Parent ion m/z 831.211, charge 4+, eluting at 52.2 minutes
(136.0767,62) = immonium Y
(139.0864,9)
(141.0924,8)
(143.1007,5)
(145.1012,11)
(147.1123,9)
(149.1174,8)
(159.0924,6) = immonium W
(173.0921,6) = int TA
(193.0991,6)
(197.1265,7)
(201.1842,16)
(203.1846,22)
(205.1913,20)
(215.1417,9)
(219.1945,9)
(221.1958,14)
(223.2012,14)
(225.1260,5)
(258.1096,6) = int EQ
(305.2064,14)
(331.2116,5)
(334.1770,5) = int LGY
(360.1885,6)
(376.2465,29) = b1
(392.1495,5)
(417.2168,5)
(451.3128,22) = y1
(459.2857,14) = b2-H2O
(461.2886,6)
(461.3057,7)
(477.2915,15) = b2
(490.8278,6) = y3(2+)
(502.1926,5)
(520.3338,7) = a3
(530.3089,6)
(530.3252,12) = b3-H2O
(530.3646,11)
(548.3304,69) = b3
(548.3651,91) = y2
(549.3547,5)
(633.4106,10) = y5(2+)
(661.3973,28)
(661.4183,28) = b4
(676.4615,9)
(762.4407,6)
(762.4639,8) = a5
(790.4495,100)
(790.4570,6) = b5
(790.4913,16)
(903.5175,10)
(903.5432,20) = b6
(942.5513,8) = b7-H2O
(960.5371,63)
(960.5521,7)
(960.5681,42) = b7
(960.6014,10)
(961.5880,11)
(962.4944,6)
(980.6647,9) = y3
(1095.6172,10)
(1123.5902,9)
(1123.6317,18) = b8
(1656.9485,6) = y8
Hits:
* (itraq8)-ATAIELGYLTAEQFDEWVK(itraq8)PK(itraq8)	99%
Molecular formula: C133[13C]21H241N34[15N]3O43
Explained intensity: 49%
Bond coverage: 13 of 20
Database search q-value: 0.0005
Protein: Fumarate hydratase, mitochondrial (FH, A0ABI7WHS5)
Position in protein: 506-526
Precursor neutral mass: 3320.815 Da
Order not shown by the fragments: L9-Q13, F14-E16, W17-V18

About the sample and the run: Sample source (organism): Felis catus. Sample details: time: 7 days post-infection. Enzymatic digestion was performed using trypsin. The instrument was TripleTOF 5600.